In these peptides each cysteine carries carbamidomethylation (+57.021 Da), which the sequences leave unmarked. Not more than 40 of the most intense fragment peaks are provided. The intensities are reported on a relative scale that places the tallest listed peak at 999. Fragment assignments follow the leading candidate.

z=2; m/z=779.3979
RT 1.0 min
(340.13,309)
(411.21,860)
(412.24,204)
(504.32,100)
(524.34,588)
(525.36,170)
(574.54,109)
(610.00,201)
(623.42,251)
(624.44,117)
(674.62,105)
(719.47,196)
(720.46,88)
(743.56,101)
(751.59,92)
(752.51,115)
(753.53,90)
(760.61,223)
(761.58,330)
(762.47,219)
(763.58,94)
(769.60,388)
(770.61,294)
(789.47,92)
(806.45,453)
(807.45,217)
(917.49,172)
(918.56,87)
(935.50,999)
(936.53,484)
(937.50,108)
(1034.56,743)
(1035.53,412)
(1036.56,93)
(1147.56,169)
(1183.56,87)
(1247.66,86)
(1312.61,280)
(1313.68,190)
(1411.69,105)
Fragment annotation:
y4 504.32
y6 +SK 719.47
y7 +S 806.45
y8 +E 935.50
y9 +V 1034.56
y10 +L 1147.56
y10^2 574.54
y11^2 +A 610.00
y12^2 +E 674.62
b3 +[-17.0265]-QVE 340.13
b4 +A 411.21
b5 +L 524.34
b6 +V 623.42
b7 +E 752.51
b11 1183.56
b12 +E 1312.61
b13 +V 1411.69
y7-NH3 789.47
y8-H2O 917.49
b4 isotope 412.24
b5 isotope 525.36
b6 isotope 624.44
y6 isotope 720.46
y7 isotope 807.45
y8-H2O isotope 918.56
y8 isotope 936.53
y9 isotope 1035.53
b12 isotope 1313.68
Peptide call: [-17.0265]-QVEALVESSKEEVK
Match probability: 0.99
Mods: cyclisation to pyroglutamate on the N-terminus | Monoisotopic mass: 1556.7934 Da | Cleavages seen: 11 of 13 | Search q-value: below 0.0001

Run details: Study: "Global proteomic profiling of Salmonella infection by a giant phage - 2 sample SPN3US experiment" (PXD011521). The peptides come from proteins digested with trypsin. The experiment used LTQ Orbitrap Velos as its mass spectrometer. Fragments were measured at unit resolution, so match them within 0.5 m/z.